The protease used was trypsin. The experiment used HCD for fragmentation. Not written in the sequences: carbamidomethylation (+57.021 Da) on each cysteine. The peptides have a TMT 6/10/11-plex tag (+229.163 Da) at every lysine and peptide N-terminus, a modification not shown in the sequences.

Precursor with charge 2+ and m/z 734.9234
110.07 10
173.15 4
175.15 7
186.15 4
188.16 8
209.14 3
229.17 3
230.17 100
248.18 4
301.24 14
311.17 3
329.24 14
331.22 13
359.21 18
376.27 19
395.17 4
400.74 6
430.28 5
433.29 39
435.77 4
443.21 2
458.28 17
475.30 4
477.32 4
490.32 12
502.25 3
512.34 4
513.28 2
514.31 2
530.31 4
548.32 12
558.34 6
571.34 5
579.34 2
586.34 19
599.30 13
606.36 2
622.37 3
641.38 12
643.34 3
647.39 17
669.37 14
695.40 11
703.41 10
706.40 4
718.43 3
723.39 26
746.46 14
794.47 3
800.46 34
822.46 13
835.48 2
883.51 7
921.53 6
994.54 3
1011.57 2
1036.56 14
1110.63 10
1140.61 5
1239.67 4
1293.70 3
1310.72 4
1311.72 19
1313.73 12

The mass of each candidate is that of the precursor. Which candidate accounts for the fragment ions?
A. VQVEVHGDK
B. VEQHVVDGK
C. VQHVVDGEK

The answer is B. Matched ions (b and y): 5 for A, 15 for B and 3 for C.

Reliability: 0.99
Fragment annotation:
- y1, 376.27
- y2, 433.29
- y3, 548.32
- y4, 647.39
- y5, 746.46
- y6, 883.51
- y7, 1011.57
- y8, 1140.61
- b1, 329.24
- b2, 458.28
- b3, 586.34
- b4, 723.39
- b5, 822.46
- b6, 921.53
- b7, 1036.56
- y3-H2O, 530.31
- y7-NH3, 994.54
- a1, 301.24
- a2, 430.28
- a3, 558.34
- a4, 695.40
- a5, 794.47
- internal-EQH, 395.17
- immonium H, 110.07
- tag ion, 230.17